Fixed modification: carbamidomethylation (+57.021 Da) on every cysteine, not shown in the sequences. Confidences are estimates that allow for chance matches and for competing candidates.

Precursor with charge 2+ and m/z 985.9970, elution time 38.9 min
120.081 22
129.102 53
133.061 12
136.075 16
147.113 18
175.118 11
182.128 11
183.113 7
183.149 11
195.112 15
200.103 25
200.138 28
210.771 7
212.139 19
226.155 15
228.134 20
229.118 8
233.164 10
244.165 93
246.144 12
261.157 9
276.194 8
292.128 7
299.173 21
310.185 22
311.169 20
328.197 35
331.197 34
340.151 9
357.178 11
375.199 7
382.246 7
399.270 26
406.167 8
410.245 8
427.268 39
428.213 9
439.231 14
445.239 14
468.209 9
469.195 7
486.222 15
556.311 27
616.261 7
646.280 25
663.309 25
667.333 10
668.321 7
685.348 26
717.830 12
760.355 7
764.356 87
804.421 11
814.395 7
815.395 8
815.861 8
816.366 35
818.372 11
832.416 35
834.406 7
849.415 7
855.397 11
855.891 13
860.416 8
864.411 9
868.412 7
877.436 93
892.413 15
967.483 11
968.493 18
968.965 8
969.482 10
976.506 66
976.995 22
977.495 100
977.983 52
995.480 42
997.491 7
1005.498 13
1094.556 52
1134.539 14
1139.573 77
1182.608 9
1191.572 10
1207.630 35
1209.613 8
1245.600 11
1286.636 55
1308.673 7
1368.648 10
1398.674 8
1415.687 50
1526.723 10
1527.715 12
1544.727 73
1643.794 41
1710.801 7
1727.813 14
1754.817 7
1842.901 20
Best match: KAQVEEFYVITW(diox)NSPK
Match probability: 90%
Alternatives: -
Modified residues: dioxidation on W12
Chemical formula: C91H135N21O28
Theoretical neutral mass: 1969.9785 Da
Matched intensity: 78%
Bonds covered: 15 of 15
Measured neutral mass: 1969.979 Da
Order not fixed by the main ion series: none
Matched peaks: precursor-17^2+ at 977.495, y2 at 244.165, y7 at 877.436, y6 at 764.356, y9 at 1139.573, y12 at 1544.727, y8 at 976.506, y10 at 1286.636, y1-18 at 129.102, b9 at 1094.556, y11 at 1415.687, b8 at 995.480, y13 at 1643.794, b4 at 427.268, b3 at 328.197, b7 at 832.416, b10 at 1207.630, y3 at 331.197, b2 at 200.138, b5 at 556.311, a4 at 399.270, b6 at 685.348, y5-17 at 646.280, int. AQ at 200.103, y5 at 663.309, imm F at 120.081, precursor-18^2+ at 976.995, b3-18 at 310.185, int. AQV at 299.173, int. QV at 228.134, b3-17 at 311.169, y15 at 1842.901, y1 at 147.113, imm Y at 136.075, y2-18 at 226.155, int. QVEE at 486.222, y4 at 445.239, b14 at 1727.813, b14-17^2+ at 855.891, y12-17 at 1527.715, b2-18 at 182.128, a8 at 967.483, a7 at 804.421, int. QVE at 357.178, b14-18^2+ at 855.397, b6-18 at 667.333, y4-17 at 428.213, b14^2+ at 864.411, b7-17 at 815.395, y11-17 at 1398.674, y7-17 at 860.416, int. VE at 229.118, b4-17 at 410.245, b6-17 at 668.321, b2-17 at 183.113, y14-17 at 1754.817, b14-17 at 1710.801, b7-18 at 814.395, b11 at 1308.673

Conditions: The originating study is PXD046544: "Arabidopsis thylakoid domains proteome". The sample comes from Arabidopsis thaliana. The sample: strain: Col-0; genotype: wild type; material: thylakoid stroma lamellae fraction. Digest: trypsin. How were the spectra acquired? On Q Exactive, using HCD.